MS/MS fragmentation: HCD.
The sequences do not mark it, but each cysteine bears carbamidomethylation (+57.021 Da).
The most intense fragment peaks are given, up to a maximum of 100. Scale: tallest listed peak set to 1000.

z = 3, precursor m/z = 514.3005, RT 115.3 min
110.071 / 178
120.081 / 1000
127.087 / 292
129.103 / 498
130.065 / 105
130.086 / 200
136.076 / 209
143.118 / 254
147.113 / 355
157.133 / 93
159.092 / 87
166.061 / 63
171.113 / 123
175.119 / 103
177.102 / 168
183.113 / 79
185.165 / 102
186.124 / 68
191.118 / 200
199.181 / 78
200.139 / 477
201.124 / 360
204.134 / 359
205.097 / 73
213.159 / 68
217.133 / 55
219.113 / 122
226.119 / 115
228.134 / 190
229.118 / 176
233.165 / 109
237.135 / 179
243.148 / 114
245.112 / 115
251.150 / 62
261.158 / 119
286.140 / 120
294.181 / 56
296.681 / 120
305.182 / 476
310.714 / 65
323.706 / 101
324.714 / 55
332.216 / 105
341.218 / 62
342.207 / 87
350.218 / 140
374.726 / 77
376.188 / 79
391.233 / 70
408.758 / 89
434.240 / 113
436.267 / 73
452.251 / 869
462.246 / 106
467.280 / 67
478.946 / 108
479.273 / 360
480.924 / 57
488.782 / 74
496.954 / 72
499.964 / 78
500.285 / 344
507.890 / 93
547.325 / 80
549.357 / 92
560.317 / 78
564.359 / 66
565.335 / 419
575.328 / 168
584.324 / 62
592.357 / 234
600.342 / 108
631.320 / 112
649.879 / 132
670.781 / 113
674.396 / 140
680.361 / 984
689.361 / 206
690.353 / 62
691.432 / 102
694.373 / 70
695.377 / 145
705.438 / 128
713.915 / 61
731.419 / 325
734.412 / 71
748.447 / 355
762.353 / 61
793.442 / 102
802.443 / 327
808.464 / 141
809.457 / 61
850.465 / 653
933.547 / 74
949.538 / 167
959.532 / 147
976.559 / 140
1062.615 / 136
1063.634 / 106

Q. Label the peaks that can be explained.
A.
147.11: y1
204.13: y2
305.18: y3
452.25: y4
565.34: y5
680.36: y6
793.44: y7
850.47: y8
949.54: y9
1062.62: y10
600.34: y11^2+
649.88: y12^2+
243.15: b2
479.27: b4
592.36: b5
296.68: b5^2+
691.43: b6
748.45: b7
374.73: b7^2+
976.56: b9
488.78: b9^2+
129.10: y1-H2O
130.09: y1-NH3
186.12: y2-H2O
434.24: y4-H2O
547.33: y5-H2O
226.12: b2-NH3
462.25: b4-NH3
575.33: b5-NH3
674.40: b6-NH3
731.42: b7-NH3
959.53: b9-NH3
564.36: a5
143.12: internal GI-CO
171.11: internal GI
185.17: internal LV-CO
201.12: internal ID-CO
213.16: internal LV
229.12: internal ID
233.17: internal IF-CO
237.14: internal VH
251.15: internal HL
261.16: internal IF
286.14: internal GID
350.22: internal VHL
376.19: internal DIF
110.07: immonium H
120.08: immonium F

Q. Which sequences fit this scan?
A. [+43.0058]-AKVHLVGIDIFTGK [99%]

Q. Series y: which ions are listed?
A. y1, y2, y3, y4, y5, y6, y7, y8, y9, y10, y11 and y12.